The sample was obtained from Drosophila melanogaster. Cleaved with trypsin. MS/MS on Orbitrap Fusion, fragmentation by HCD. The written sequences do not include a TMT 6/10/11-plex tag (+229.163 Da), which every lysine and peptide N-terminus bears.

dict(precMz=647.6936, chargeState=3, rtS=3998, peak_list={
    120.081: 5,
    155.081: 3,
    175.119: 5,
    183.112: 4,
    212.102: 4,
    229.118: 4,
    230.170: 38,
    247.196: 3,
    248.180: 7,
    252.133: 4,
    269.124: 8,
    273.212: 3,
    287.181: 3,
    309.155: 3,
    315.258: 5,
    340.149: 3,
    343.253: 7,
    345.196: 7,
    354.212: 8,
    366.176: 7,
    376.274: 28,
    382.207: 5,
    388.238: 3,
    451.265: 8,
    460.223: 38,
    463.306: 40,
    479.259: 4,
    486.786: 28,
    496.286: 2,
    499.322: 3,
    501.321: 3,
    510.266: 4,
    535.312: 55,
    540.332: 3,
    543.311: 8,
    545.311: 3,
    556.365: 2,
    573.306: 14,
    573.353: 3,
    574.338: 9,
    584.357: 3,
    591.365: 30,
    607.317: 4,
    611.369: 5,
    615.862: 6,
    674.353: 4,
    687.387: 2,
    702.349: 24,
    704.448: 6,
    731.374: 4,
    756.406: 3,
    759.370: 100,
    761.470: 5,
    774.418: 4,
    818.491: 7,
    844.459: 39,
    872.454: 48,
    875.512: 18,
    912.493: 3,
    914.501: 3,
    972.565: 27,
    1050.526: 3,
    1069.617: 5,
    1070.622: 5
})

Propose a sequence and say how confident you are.
DDIEGLPPGGGLQSK
Assignment confidence: almost certain
Lower-ranked matches: n/a

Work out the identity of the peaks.
376.274,y1
463.306,y2
591.365,y3
704.448,y4
761.470,y5
818.491,y6
875.512,y7
972.565,y8
486.786,y8^2
1069.617,y9
535.312,y9^2
345.196,b1
460.223,b2
573.306,b3
702.349,b4
759.370,b5
872.454,b6
573.353,y3-H2O
574.338,y3-NH3
287.181,y3-H2O^2
545.311,a3
674.353,a4
731.374,a5
844.459,a6
155.081,int PG
212.102,int PGG
229.118,int DI
252.133,int PPG
269.124,int PGGG
309.155,int PPGG
366.176,int PPGGG
382.207,int PGGGL
479.259,int PPGGGL
510.266,int PGGGLQ
230.170,intact tag
1070.622,y9+i

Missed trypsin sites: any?
No site was missed.